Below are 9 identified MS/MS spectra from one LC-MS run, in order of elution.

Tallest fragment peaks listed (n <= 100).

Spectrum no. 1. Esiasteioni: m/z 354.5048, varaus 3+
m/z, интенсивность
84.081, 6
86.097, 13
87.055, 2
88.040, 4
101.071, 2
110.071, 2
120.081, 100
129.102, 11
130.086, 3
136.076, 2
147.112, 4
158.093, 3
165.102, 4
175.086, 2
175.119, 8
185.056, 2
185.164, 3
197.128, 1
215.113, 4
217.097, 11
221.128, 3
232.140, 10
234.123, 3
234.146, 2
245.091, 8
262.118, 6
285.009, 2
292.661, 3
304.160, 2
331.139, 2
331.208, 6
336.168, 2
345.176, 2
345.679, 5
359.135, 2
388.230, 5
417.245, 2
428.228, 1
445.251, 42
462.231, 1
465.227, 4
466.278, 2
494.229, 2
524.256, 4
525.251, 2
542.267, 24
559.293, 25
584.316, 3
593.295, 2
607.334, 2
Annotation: 147.112 is y1, 584.316 is y5, 292.661 is y5^2, 129.102 is y1-H2O, 130.086 is y1-NH3, 465.227 is y8-NH3^2, 88.040 is a1, 84.081 is K-NH3 immonium, 87.055 is N immonium, 110.071 is H immonium, 120.081 is F immonium
Candidates, best first:
  DNTFSHNVK | 0.85
Matched intensity: 39%
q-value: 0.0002
Order not shown by the fragments: D1-F4, S5-V8

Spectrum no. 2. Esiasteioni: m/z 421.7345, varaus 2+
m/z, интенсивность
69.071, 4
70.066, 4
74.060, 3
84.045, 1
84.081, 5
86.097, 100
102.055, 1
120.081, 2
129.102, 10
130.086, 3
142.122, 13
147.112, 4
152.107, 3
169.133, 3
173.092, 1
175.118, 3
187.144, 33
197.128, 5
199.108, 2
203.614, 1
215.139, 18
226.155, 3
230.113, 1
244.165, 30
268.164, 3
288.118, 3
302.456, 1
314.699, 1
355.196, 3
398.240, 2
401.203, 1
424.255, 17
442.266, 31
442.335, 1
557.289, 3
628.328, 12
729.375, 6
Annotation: 147.112 is y1, 244.165 is y2, 442.266 is y4, 557.289 is y5, 628.328 is y6, 729.375 is y7, 215.139 is b2, 401.203 is b4, 129.102 is y1-H2O, 130.086 is y1-NH3, 226.155 is y2-H2O, 424.255 is y4-H2O, 197.128 is b2-H2O, 268.164 is b3-H2O, 187.144 is a2, 173.092 is int TA, 199.108 is int PT, 288.118 is int TAD, 70.066 is P immonium, 74.060 is T immonium, 84.081 is K-NH3 immonium, 86.097 is L/I immonium
Candidates, best first:
  ITADPTPK | 0.99
Matched intensity: 88%
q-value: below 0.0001
Order not shown by the fragments: P5-T6

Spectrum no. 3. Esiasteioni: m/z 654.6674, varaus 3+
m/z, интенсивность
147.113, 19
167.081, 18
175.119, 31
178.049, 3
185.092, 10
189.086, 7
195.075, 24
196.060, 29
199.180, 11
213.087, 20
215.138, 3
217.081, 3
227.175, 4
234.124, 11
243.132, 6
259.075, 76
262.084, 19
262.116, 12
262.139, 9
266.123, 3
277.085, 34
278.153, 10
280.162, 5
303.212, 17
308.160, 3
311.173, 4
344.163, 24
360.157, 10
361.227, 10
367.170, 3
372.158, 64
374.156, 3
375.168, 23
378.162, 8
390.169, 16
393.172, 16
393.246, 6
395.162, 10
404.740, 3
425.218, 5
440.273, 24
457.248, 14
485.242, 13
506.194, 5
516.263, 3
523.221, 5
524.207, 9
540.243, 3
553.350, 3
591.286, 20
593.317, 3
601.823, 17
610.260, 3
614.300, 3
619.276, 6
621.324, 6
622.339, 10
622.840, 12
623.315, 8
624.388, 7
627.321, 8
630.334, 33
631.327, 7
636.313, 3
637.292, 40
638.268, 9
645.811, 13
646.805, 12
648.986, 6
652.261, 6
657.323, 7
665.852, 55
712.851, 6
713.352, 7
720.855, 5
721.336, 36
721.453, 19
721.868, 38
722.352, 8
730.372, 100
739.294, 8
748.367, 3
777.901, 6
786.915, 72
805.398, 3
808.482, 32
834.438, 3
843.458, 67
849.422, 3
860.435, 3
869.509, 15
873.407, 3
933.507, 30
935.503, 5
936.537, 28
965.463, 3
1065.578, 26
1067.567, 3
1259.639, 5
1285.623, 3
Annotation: 175.119 is y1, 303.212 is y2, 440.273 is y3, 624.388 is y5, 721.453 is y6, 361.227 is y6^2, 808.482 is y7, 404.740 is y7^2, 936.537 is y8, 1065.578 is y9, 601.823 is y10^2, 630.334 is y11^2, 665.852 is y12^2, 730.372 is y13^2, 786.915 is y14^2, 843.458 is y15^2, 277.085 is b2, 390.169 is b3, 621.324 is y11-H2O^2, 213.087 is b2-CH4SO, 259.075 is b2-H2O, 372.158 is b3-H2O, 485.242 is b4-H2O, 648.986 is prec-NH3^3, 167.081 is int SP-H2O, 185.092 is int SP, 199.180 is int LI-CO, 215.138 is int IE-CO, 227.175 is int LI, 243.132 is int IE, 266.123 is int AGH
Candidates, best first:
  EM[+15.9949]LIEAGHEQSPAIHKR | 0.99
Matched intensity: 55%
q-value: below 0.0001
Order not shown by the fragments: E1-M2, A13-I14

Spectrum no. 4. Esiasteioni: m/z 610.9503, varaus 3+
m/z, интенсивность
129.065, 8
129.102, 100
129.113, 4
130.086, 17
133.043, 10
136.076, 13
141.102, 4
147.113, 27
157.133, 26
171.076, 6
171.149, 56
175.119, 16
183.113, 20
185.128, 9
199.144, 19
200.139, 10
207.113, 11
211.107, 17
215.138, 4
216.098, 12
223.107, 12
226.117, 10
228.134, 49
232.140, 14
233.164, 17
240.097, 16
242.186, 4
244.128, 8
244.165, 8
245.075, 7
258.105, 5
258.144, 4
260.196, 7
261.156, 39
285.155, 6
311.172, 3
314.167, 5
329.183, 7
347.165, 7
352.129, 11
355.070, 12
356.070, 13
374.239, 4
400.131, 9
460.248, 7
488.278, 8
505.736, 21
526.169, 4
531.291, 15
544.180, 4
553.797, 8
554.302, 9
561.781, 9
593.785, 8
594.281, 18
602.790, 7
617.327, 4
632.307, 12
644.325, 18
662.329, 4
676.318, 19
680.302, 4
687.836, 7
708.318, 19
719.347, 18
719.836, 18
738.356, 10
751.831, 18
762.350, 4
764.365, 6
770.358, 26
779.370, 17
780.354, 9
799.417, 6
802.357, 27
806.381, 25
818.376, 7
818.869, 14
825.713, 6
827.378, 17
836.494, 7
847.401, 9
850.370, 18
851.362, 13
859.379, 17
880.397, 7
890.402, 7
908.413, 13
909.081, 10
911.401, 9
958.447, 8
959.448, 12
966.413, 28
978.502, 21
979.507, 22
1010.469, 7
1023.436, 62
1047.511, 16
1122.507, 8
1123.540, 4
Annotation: 147.113 is y1, 261.156 is y2, 374.239 is y3, 488.278 is y4, 617.327 is y5, 764.365 is y6, 911.401 is y7, 593.785 is y9^2, 708.318 is y12^2, 751.831 is y13^2, 802.357 is y14^2, 859.379 is y15^2, 228.134 is b2, 329.183 is b3, 129.102 is y1-H2O, 130.086 is y1-NH3, 244.128 is y2-NH3, 847.401 is y7-CH4SO, 561.781 is y9-CH4SO^2, 676.318 is y12-CH4SO^2, 719.836 is y13-CH4SO^2, 770.358 is y14-CH4SO^2, 827.378 is y15-CH4SO^2, 850.370 is y15-H2O^2, 211.107 is b2-NH3, 311.172 is b3-H2O, 200.139 is a2
Candidates, best first:
  INTSGGDFKM[+15.9949]M[+15.9949]ENINK | 0.99
Matched intensity: 37%
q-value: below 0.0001
Order not shown by the fragments: G5-D7, F8-K9

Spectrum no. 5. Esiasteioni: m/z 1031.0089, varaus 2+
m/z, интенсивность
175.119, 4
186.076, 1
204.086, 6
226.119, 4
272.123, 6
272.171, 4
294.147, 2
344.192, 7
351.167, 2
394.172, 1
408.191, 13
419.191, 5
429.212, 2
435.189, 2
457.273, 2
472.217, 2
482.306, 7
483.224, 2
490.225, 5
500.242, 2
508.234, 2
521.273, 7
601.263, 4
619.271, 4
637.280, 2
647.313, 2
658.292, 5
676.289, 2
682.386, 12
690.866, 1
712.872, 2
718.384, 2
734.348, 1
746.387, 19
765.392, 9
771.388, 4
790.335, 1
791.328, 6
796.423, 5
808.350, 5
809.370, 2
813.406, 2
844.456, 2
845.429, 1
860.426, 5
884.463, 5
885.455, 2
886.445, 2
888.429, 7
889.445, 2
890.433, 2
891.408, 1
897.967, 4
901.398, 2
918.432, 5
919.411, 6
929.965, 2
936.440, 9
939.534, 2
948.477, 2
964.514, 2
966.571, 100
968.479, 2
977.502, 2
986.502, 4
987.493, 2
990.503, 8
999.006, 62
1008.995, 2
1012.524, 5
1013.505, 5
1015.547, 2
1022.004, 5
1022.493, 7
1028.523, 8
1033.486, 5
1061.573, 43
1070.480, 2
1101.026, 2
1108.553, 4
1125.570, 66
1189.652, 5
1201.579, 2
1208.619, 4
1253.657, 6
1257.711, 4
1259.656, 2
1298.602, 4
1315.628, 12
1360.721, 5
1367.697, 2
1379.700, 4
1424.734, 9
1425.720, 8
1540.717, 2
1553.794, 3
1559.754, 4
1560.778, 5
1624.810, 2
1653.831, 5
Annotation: 294.147 is y2, 351.167 is y3, 408.191 is y4, 521.273 is y5, 746.387 is y7, 860.426 is y8, 1028.523 is y10, 1125.570 is y11, 1253.657 is y12, 1367.697 is y13, 1424.734 is y14, 712.872 is y14^2, 1553.794 is y15, 1624.810 is y16, 886.445 is y17^2, 929.965 is y18^2, 508.234 is b5, 637.280 is b6, 808.350 is b8, 936.440 is b9, 1033.486 is b10, 1201.579 is b12, 1315.628 is b13, 1540.717 is b15, 1653.831 is b16, 344.192 is y4-CH4SO, 457.273 is y5-CH4SO, 682.386 is y7-CH4SO, 964.514 is y10-CH4SO, 1061.573 is y11-CH4SO, 1108.553 is y11-NH3, 272.123 is b3-H2O, 419.191 is b4-H2O, 490.225 is b5-H2O, 619.271 is b6-H2O, 676.289 is b7-H2O, 790.335 is b8-H2O, 791.328 is b8-NH3, 918.432 is b9-H2O, 919.411 is b9-NH3, 1298.602 is b13-NH3, 999.006 is prec-CH4SO^2, 1022.004 is prec-H2O^2, 1022.493 is prec-NH3^2, 429.212 is int EGNK, 435.189 is int SFAE
Candidates, best first:
  TTSFAEGNKPPANPQLGGM[+15.9949]K | 0.99
Matched intensity: 58%
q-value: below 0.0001
Order not shown by the fragments: P11-A12, P14-Q15, M19-K20

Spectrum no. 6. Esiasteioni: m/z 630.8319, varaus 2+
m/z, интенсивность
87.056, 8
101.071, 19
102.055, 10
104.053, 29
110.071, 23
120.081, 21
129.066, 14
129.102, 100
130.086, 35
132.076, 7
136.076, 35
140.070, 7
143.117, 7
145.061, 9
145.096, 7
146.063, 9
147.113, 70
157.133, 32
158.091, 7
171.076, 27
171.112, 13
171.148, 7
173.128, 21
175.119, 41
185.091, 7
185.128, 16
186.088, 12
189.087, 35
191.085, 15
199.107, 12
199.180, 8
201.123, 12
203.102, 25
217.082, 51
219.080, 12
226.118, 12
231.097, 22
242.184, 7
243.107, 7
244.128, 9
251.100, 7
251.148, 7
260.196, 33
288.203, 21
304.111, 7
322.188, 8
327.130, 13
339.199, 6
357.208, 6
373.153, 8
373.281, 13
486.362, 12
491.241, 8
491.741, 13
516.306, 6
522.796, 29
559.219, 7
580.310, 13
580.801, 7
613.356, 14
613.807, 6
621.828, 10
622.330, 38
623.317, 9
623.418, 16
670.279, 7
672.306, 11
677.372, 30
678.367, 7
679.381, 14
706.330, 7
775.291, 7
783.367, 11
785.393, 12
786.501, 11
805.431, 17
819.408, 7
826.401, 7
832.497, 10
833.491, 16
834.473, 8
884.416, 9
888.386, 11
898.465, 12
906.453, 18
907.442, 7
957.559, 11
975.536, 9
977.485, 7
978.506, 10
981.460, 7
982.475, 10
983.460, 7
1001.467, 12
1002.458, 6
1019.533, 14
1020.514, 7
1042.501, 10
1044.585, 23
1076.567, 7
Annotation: 147.113 is y1, 260.196 is y2, 373.281 is y3, 486.362 is y4, 623.418 is y5, 786.501 is y6, 957.559 is y8, 1044.585 is y9, 522.796 is y9^2, 580.310 is y10^2, 217.082 is b2, 304.111 is b3, 775.291 is b7, 888.386 is b8, 1001.467 is b9, 129.102 is y1-H2O, 130.086 is y1-NH3, 242.184 is y2-H2O, 983.460 is b9-H2O, 189.087 is a2, 621.828 is prec-H2O^2, 622.330 is prec-NH3^2, 87.056 is N immonium, 110.071 is H immonium, 136.076 is Y immonium
Candidates, best first:
  TDSGNYHLLLK | 0.99
Matched intensity: 41%
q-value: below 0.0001
Order not shown by the fragments: G4-N5

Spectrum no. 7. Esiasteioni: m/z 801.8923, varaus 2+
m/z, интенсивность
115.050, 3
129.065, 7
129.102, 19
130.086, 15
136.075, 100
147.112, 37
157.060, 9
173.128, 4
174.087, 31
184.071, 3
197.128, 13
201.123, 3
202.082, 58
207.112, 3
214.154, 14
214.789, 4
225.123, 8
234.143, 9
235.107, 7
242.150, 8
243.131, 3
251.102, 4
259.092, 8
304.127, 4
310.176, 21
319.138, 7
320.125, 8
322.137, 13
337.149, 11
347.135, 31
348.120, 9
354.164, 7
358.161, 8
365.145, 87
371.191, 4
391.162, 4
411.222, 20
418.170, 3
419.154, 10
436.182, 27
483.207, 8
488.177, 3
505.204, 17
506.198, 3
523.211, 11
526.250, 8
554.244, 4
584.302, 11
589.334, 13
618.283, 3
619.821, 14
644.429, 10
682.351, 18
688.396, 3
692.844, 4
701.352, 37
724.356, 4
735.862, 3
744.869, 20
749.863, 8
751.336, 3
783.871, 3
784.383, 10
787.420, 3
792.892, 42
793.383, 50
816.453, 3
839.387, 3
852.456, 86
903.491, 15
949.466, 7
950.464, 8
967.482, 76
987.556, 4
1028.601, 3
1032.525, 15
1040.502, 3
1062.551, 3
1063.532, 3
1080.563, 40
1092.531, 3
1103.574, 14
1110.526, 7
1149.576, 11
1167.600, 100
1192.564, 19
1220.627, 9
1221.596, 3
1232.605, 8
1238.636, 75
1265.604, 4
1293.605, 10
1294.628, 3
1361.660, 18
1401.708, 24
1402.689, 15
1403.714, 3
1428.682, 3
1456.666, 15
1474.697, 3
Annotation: 147.112 is y1, 310.176 is y2, 411.222 is y3, 526.250 is y4, 682.351 is y5, 852.456 is y7, 967.482 is y8, 1080.563 is y9, 1167.600 is y10, 584.302 is y10^2, 1238.636 is y11, 619.821 is y11^2, 1401.708 is y12, 701.352 is y12^2, 744.869 is y13^2, 202.082 is b2, 365.145 is b3, 436.182 is b4, 523.211 is b5, 1192.564 is b11, 1293.605 is b12, 1456.666 is b13, 129.102 is y1-H2O, 130.086 is y1-NH3, 949.466 is y8-H2O, 950.464 is y8-NH3, 1062.551 is y9-H2O, 1063.532 is y9-NH3, 1220.627 is y11-H2O, 692.844 is y12-NH3^2, 735.862 is y13-H2O^2, 184.071 is b2-H2O, 347.135 is b3-H2O, 348.120 is b3-NH3, 418.170 is b4-H2O, 419.154 is b4-NH3, 505.204 is b5-H2O, 618.283 is b6-H2O, 174.087 is a2, 337.149 is a3, 1265.604 is a12, 1428.682 is a13, 792.892 is prec-H2O^2, 793.383 is prec-NH3^2, 173.128 is int SI-CO, 201.123 is int SI, 207.112 is int YA-CO, 235.107 is int YA, 251.102 is int SY, 304.127 is int SYA-H2O, 322.137 is int SYA, 136.075 is Y immonium
Candidates, best first:
  NSYASIDGIRDTYK | 0.99
Matched intensity: 79%
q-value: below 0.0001
Order not shown by the fragments: G8-I9

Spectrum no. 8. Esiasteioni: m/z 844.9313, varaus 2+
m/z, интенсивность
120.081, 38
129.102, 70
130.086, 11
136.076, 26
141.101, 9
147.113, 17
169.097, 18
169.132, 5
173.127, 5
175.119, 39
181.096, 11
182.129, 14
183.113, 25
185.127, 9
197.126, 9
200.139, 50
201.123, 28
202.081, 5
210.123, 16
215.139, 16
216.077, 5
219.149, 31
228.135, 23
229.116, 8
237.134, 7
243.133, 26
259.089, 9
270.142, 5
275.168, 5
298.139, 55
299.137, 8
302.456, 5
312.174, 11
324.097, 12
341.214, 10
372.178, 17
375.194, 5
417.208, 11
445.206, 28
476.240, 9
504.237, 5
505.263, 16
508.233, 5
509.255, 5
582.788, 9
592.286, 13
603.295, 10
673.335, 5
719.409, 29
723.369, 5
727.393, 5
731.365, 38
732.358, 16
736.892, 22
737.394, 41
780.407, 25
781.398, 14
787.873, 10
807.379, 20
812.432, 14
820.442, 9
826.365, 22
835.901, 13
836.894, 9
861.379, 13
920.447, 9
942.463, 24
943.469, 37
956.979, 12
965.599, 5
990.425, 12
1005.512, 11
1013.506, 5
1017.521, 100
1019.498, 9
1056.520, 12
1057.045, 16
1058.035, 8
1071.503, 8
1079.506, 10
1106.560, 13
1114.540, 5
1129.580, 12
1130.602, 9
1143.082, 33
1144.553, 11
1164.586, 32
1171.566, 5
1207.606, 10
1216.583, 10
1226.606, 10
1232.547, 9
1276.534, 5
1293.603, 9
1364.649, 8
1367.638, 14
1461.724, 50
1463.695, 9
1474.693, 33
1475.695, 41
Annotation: 147.113 is y1, 505.263 is y5, 592.286 is y6, 807.379 is y8, 1017.521 is y10, 509.255 is y10^2, 1164.586 is y11, 582.788 is y11^2, 1364.649 is y13, 1461.724 is y14, 731.365 is y14^2, 228.135 is b2, 129.102 is y1-H2O, 130.086 is y1-NH3, 210.123 is b2-H2O, 508.233 is b5-NH3, 200.139 is a2, 298.139 is int PAE, 445.206 is int PAEF, 120.081 is F immonium
Candidates, best first:
  QVPAEFPISQSPSSSK | 0.99
Matched intensity: 36%
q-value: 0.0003
Order not shown by the fragments: Q1-V2, A4-E5, P7-I8, S9-Q10, P12-S15

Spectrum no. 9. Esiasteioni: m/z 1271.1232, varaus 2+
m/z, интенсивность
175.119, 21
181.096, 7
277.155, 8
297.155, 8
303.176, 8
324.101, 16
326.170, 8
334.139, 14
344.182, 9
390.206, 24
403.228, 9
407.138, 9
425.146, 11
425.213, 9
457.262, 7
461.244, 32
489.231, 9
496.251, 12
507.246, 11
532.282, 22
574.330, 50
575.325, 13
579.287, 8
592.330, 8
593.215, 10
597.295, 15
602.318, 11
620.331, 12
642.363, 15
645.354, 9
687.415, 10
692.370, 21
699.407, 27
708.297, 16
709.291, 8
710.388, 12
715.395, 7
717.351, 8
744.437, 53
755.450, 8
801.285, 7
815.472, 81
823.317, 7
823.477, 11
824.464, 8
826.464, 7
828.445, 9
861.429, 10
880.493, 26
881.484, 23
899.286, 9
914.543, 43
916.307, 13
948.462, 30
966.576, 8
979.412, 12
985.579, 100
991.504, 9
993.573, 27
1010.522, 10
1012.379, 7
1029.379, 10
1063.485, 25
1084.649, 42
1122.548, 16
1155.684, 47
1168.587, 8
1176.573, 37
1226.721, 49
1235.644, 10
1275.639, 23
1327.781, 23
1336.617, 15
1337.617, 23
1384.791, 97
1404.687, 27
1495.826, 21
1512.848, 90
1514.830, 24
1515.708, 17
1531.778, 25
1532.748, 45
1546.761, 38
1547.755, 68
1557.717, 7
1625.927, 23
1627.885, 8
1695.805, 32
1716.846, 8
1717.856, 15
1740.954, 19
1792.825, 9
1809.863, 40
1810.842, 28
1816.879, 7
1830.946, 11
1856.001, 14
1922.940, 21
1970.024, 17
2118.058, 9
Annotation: 175.119 is y1, 303.176 is y2, 390.206 is y3, 461.244 is y4, 574.330 is y5, 687.415 is y6, 744.437 is y7, 815.472 is y8, 914.543 is y9, 985.579 is y10, 1084.649 is y11, 1155.684 is y12, 1226.721 is y13, 1327.781 is y14, 1384.791 is y15, 1512.848 is y16, 1625.927 is y17, 1740.954 is y18, 1856.001 is y19, 1970.024 is y20, 324.101 is b2, 425.146 is b3, 801.285 is b6, 916.307 is b7, 1495.826 is y16-NH3, 407.138 is b3-H2O, 899.286 is b7-NH3, 1012.379 is b8-NH3
Candidates, best first:
  YC[+57.0215]TFNDDIQGTAAVAVAGILASQR | 0.99
Matched intensity: 45%
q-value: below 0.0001
Order not shown by the fragments: Y1-C2

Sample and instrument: Source organism: Nasonia vitripennis. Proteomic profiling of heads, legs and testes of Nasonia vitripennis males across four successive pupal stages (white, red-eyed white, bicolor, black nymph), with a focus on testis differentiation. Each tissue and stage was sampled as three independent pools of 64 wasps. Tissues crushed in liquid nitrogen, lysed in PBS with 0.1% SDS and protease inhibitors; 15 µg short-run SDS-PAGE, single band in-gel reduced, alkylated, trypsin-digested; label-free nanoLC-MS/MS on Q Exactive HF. Proteins were subjected to digestion with trypsin. Data were collected on Q Exactive HF.